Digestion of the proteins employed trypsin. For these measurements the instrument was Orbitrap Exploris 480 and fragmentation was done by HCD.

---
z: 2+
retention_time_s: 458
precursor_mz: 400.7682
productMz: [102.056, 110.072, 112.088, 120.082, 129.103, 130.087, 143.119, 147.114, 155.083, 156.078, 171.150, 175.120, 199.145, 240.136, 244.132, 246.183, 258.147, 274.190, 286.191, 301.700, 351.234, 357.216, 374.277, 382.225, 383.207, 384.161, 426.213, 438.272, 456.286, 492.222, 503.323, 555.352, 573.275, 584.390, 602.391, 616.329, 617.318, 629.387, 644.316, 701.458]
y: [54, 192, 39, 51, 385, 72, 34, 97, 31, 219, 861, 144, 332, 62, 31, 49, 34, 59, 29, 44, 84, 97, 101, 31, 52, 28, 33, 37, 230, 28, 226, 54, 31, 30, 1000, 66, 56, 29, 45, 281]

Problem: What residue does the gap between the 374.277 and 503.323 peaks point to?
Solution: A gap of 129.046 fits glutamate (E), residue mass 129.043.

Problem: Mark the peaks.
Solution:
147.114 y1 +K
246.183 y2 +V
374.277 y3 +K
503.323 y4 +E
602.391 y5 +V
301.700 y5^2+
701.458 y6 +V
351.234 y6^2+
199.145 b2 +VV
555.352 b5 +VEK
129.103 y1-H2O
130.087 y1-NH3
171.150 a2
240.136 int(EK-H2O)
258.147 int(EK)
357.216 int(VEK)
456.286 int(VVEK)
102.056 imm E

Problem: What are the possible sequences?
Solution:
#1 VVVEKVK, confident

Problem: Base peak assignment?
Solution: m/z 602.391 is due to y5, that is, the last 5 residues (VEKVK), charge 1+.

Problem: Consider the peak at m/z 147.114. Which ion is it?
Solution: Peak m/z 147.114 -> y1: the last residue (K), charge 1+.

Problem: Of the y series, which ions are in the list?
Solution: y1, y2, y3, y4, y5 and y6.